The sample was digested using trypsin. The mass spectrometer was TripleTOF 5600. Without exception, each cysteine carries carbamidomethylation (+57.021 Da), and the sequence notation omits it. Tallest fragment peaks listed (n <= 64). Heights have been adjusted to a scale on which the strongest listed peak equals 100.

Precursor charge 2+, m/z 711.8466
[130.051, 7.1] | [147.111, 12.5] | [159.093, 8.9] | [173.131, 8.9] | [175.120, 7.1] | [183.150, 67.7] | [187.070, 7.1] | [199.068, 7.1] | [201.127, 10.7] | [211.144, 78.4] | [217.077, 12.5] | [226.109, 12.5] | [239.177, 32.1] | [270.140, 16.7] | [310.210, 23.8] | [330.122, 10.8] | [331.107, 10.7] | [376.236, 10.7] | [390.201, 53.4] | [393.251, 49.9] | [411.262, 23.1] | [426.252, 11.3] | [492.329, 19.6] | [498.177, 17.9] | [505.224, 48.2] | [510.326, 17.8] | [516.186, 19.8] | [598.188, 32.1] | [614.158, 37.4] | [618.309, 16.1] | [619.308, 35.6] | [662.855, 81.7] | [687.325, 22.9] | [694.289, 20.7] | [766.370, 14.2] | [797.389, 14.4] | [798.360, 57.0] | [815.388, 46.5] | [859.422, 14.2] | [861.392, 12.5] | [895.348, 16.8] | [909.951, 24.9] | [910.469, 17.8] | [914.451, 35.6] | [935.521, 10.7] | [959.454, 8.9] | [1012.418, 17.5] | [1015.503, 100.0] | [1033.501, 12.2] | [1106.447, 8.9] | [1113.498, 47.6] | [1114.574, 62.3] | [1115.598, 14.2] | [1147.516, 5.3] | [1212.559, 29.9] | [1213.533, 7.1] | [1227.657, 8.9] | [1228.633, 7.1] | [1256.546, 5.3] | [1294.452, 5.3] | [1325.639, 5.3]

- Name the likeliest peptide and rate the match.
  PLVTVQS(+79.97)IDGGEK, near certain

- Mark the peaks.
  147.111 -> y1, 183.150 -> a2, 187.070 -> int(GE), 211.144 -> b2, 310.210 -> b3, 390.201 -> y4, 393.251 -> b4-H2O, 411.262 -> b4, 505.224 -> y5, 510.326 -> b5, 618.309 -> y6, 662.855 -> p-H3PO4++, 687.325 -> y7-H3PO4, 815.388 -> y8-H3PO4, 895.348 -> y8-H2O, 914.451 -> y9-H3PO4, 935.521 -> b9-H3PO4, 1012.418 -> y9, 1015.503 -> b9-H2O, 1033.501 -> b9, 1113.498 -> y10, 1114.574 -> y11-H3PO4, 1212.559 -> y11, 1227.657 -> y12-H3PO4, 1325.639 -> y12

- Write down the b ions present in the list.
  b2, b3, b4, b5 and b9.

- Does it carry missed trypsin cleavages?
  No missed sites.